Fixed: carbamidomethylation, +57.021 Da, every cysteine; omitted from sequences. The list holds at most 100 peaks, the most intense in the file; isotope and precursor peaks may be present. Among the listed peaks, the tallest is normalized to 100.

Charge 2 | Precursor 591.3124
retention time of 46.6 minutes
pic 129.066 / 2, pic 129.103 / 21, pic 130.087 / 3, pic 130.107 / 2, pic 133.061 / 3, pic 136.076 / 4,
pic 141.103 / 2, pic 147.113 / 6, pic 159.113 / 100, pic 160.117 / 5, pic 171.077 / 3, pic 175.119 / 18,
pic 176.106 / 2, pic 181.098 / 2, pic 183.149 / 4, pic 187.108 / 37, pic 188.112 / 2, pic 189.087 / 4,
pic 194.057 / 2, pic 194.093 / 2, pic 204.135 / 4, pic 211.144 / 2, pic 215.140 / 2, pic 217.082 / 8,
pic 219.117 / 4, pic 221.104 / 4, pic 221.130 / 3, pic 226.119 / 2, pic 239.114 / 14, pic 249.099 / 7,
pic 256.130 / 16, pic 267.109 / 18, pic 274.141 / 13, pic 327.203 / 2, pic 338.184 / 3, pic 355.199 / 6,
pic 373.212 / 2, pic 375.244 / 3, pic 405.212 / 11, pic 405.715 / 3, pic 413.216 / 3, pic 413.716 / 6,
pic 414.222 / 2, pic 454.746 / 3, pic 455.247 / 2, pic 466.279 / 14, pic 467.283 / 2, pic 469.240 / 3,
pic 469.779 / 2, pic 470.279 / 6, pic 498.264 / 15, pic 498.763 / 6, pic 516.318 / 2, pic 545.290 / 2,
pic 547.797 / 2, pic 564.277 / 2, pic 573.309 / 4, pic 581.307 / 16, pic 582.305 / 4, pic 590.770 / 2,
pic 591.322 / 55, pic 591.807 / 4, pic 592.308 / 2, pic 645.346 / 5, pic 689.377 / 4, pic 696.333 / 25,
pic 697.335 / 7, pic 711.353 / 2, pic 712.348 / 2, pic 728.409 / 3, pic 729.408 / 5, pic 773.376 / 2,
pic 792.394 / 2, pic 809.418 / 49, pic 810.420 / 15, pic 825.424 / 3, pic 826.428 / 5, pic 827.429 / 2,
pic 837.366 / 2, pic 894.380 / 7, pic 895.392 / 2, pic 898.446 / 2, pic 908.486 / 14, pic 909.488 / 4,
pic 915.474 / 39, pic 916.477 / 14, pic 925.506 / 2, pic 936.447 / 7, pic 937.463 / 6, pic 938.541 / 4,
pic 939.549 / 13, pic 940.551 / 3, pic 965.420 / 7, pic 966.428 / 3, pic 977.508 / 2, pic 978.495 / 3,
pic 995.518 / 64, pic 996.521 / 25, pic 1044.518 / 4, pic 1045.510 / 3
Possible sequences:
  SVSVLDDKYR, 0.99
Modifications: none | Formula: C51H84N14O18 | Calculated monoisotopic mass: 1180.6088 Da | Mass error: +1.2 ppm | Cleavages seen: 9 of 9 | Peptide ends: one end was not made by the enzyme | Residues the ladder does not order: none
Interpreted peaks: 136.076 immonium Y; 159.113 a2; 160.117 a2 iso1; 175.119 y1; 187.108 b2; 188.112 b2 iso1; 256.130 b3-18; 274.141 b3; 338.184 y2; 355.199 b4-18; 373.212 b4; 405.212 y6^2; 405.715 y6^2 iso1; 413.716 b8-18^2; 414.222 b8-18^2 iso1; 454.746 y7^2; 455.247 y7^2 iso1; 466.279 y3; 467.283 y3 iso1; 498.264 y8^2; 498.763 y8^2 iso1; 547.797 y9^2; 564.277 y4-17; 581.307 y4; 582.305 y4 iso1; 696.333 y5; 697.335 y5 iso1; 792.394 y6-17; 809.418 y6; 810.420 y6 iso1; 826.428 b8-18; 827.429 b8-18 iso1; 908.486 y7; 909.488 y7 iso1; 977.508 y8-18; 978.495 y8-17; 995.518 y8; 996.521 y8 iso1

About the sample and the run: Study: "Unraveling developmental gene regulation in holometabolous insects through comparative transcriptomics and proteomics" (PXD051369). Sample from Bombyx mori. enzyme=trypsin. Tandem mass spectra were obtained on Orbitrap Exploris 480 by means of HCD fragmentation.